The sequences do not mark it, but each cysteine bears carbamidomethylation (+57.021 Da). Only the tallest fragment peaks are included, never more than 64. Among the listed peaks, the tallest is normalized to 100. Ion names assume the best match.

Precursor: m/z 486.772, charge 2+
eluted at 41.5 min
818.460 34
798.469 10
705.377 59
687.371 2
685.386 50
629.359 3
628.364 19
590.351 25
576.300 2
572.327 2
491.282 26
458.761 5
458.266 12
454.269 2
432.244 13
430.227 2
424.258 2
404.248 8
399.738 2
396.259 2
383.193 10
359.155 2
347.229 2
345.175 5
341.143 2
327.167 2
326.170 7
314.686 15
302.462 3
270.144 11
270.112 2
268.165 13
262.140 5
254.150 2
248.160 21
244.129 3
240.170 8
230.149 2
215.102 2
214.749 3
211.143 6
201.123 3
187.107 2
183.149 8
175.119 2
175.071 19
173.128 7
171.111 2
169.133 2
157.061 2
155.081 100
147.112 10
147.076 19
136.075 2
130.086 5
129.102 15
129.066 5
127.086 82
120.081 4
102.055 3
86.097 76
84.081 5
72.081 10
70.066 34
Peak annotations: 147.11 [y1], 248.16 [y2], 347.23 [y3], 404.25 [y4], 491.28 [y5], 590.35 [y6], 705.38 [y7], 818.46 [y8], 155.08 [b2], 268.17 [b3], 383.19 [b4], 129.10 [y1-18], 130.09 [y1-17], 230.15 [y2-18], 687.37 [y7-18], 127.09 [a2], 240.17 [a3], 173.13 [internal-VT-28], 183.15 [internal-PL-28], 187.11 [internal-VS], 201.12 [internal-VT], 211.14 [internal-PL], 215.10 [internal-DV], 244.13 [internal-VSG], 326.17 [internal-PLD], 345.18 [internal-SGVT], 359.16 [internal-DVSG], 70.07 [immonium P], 72.08 [immonium V], 84.08 [immonium K-17], 86.10 [immonium L/I]
Proposed sequence: GPLDVSGVTK
Match confidence: 99%
Modifications: none
Molecular formula: C42H73N11O15
Share of listed intensity explained: 72%
Cleavages seen: 8 of 9
Stretches of unproven order: G1-P2

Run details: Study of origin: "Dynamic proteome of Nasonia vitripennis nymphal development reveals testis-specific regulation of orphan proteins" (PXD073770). The sample analysed here came from Nasonia vitripennis. Protein digestion was performed with trypsin. Measured on Q Exactive HF.